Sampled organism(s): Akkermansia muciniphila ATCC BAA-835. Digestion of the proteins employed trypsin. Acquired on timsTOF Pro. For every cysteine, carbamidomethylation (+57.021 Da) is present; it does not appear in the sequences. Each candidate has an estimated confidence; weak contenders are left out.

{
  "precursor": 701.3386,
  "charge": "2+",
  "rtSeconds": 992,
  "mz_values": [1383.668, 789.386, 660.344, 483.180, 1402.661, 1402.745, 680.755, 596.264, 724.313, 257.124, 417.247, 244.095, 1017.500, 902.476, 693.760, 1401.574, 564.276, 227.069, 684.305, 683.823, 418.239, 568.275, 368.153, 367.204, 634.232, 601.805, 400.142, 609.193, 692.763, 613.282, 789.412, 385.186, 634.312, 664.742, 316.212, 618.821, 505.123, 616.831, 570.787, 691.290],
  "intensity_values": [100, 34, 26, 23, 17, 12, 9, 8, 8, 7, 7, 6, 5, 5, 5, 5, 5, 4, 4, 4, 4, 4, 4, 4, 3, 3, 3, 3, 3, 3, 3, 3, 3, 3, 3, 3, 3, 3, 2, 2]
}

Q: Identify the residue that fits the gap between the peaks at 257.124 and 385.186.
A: Taking the difference yields 128.062, in agreement with glutamine (Q), residue mass 128.059.

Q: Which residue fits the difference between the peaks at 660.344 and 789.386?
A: The gap equals 129.042 and corresponds to glutamate (E), which has a residue mass of 129.043.

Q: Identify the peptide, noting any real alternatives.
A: QQQDLEGWEIR (99%)

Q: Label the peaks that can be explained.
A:
y3: 417.25
y5: 660.34
y6: 789.39
y7: 902.48
y8: 1017.50
b2: 257.12
b3: 385.19
y9-H2O++: 564.28
b3-NH3: 368.15
b4-NH3: 483.18
b5-NH3: 596.26
b6-H2O: 724.31